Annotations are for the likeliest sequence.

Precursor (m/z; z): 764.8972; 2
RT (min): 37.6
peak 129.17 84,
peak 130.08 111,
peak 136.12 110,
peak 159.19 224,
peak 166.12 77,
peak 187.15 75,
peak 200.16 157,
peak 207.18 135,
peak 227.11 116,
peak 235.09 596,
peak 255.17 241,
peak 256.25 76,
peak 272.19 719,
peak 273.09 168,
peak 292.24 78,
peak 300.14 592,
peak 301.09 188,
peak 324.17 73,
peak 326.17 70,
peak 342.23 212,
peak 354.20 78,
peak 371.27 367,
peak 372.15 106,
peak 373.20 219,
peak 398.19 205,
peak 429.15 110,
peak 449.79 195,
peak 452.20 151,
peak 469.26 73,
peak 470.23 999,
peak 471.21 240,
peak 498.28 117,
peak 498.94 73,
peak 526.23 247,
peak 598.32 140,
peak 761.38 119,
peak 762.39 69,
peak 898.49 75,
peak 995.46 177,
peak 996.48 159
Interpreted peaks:
373.20	y3 +PEK
470.23	y4 +P
598.32	y5 +K
761.38	y6 +Y
898.49	y7 +H
449.79	y7++
995.46	y8 +P
498.28	y8++
300.14	b2 +WL
371.27	b3 +A
129.17	y1-H2O
130.08	y1-NH3
452.20	y4-H2O
354.20	b3-NH3
272.19	a2
136.12	imm Y
372.15	b3 iso1
471.21	y4 iso1
762.39	y6 iso1
Candidate: WLAYPHYKPPEK
Reliability: 99%
Modifications: none
Elemental formula: C76H105N17O17
Precursor error: -5.0 ppm
Share of listed intensity explained: 58%
Source protein: Prenylcysteine oxidase 1 (PCYOX1, Q9UHG3)
Measured neutral mass: 1527.780 Da
Stretches of unproven order: W1-L2, P10-K12

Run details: Taxonomy: Homo sapiens. Recorded for this sample: run type: fraction series; strain: HCCLM3; material: cultured cells; health: hepatocellular carcinoma; medium: DMEM with 10% fetal bovine serum; extract: whole-cell lysate tryptic peptides, high-pH reversed-phase fractionated; fraction: 6. Digestion: trypsin. The fragmentation method was HCD, and the measurements were made on Q Exactive HF. Fragment m/z values are accurate only to about 0.5.